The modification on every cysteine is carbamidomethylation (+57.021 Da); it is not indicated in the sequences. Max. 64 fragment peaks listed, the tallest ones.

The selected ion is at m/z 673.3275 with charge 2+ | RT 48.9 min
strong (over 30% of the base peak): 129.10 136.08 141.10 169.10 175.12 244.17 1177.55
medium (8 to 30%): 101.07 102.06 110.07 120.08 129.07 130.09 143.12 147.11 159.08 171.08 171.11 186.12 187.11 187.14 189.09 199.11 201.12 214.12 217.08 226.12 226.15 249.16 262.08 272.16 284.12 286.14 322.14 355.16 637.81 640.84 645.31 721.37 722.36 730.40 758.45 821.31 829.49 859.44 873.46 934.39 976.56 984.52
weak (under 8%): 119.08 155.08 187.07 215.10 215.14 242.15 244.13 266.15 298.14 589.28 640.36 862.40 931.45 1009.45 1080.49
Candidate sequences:
- APPAFCDTELPK 99%
Modified residues: only the fixed ones | Molecular formula: C60H92N14O19S | Explained intensity: 38% | Bonds covered: 6 of 11 | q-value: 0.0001 | Protein's organism: Phaeocystis antarctica | Neutral mass: 1344.640 Da | Residues whose order the peaks leave open: A4-F5, C6-L10
Peak annotations: 102.06 = imm E, 120.08 = imm F, 129.10 = y(1)-H2O, 130.09 = y(1)-NH3, 141.10 = a(2), 147.11 = y(1), 169.10 = b(2), 226.15 = y(2)-H2O, 244.17 = y(2), 266.15 = b(3), 589.28 = y(10)^2, 637.81 = y(11)^2, 862.40 = y(7), 1177.55 = y(10)

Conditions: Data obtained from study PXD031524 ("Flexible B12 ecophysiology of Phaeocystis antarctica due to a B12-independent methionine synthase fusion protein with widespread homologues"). The sample derives from Phaeocystis antarctica. Proteins were proteolysed with trypsin. Spectrometer: Q Exactive.